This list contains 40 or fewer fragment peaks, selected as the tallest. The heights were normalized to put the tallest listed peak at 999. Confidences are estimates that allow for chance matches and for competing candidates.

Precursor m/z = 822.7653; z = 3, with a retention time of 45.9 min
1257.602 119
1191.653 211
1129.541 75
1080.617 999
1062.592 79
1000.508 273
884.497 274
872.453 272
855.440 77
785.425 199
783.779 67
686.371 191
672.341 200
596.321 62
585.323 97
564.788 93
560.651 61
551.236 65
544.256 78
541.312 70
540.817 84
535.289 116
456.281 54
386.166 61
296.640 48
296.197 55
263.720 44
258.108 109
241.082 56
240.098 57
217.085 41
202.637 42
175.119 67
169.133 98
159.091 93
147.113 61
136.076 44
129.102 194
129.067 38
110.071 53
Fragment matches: 147.113 = y1+ +K, 535.289 = y4+ +TWT, 672.341 = y5+ +H, 785.425 = y6+ +L, 884.497 = y7+ +V, 1080.617 = y9+ +PV, 540.817 = y9++, 456.281 = b4+, 585.323 = b5+ +E, 686.371 = b6+ +T, 872.453 = b7+ +W, 1000.508 = b8+ +Q, 564.788 = b9++ +Q, 1257.602 = b10+ +E, 129.102 = y1-H2O+, 1191.653 = y10-NH3+, 596.321 = y10-NH3++, 240.098 = int(QE-H2O), 258.108 = int(QE), 296.197 = int(PVV), 386.166 = int(QQE), 110.071 = Imm-H, 159.091 = Imm-W
Sequence: KLDVETWQQEQPVVLHTWTK via the M+1 peak
Match probability: 0.90
Modifications: none | Chemical formula: C113H173N29O33 | Share of listed intensity explained: 79% | From protein: Zinc finger ZZ-type and EF-hand domain-containing protein 1 (ZZEF1, O43149) | Residues: 1078-1097 | Species: Homo sapiens | Neutral mass: 2465.274 Da (M+1 peak) | Residues whose order the peaks leave open: K1-V4, P12-V13, T17-T19

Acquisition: Species sampled: Homo sapiens. Cleaved with trypsin. The data were collected using HCD fragmentation.